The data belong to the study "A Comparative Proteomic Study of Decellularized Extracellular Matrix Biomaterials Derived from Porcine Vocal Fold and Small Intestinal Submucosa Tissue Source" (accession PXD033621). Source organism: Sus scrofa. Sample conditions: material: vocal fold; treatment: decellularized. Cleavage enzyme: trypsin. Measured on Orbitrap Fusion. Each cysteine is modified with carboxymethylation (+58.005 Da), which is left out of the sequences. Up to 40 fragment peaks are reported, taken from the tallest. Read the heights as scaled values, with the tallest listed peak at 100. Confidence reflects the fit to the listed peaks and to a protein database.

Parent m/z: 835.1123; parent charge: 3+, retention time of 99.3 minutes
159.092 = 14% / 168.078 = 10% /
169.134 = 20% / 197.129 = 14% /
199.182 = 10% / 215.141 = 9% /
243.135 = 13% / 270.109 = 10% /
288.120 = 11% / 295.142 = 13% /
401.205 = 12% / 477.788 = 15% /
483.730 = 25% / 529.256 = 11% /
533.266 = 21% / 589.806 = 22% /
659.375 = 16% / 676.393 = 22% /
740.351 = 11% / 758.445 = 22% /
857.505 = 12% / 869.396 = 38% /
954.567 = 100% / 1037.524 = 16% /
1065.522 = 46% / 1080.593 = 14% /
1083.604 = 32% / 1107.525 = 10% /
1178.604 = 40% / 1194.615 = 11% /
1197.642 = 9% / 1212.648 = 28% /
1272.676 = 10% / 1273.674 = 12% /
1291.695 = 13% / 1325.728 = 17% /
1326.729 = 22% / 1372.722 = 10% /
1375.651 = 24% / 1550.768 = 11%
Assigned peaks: y(6) 659.375 | y(7) +V 758.445 | y(8) +V 857.505 | y(9) +P 954.567 | y(9)++ 477.788 | y(10) +E 1083.604 | y(11) +E 1212.648 | y(12) +L 1325.728 | b(4) 529.256 | b(6) +PN 740.351 | b(7) +E 869.396 | b(8)++ +P 483.730 | b(9) +V 1065.522 | b(9)++ 533.266 | b(10) +L 1178.604 | b(10)++ 589.806 | b(11) +L 1291.695 | b(11)-H2O 1273.674 | a(9) 1037.524 | internal PV-CO 169.134 | internal PV 197.129 | internal LE-CO 215.141 | internal LE 243.135 | immonium W 159.092 | y(12) isotope 1326.729
ID: AWRDPNEPVLLEEPVVQALAEK (confidence 99%)
Mods: none
Molecular formula: C113H179N29O35
Calculated monoisotopic mass: 2502.3118 Da
Intensity explained: 76%
Backbone bonds with an ion: 12 of 21
Source protein: Aldo-keto reductase family 1 member A1 (AKR1A1, P50578)
Position in protein: 219-240
Organism: Sus scrofa
Observed mass: 2502.315 Da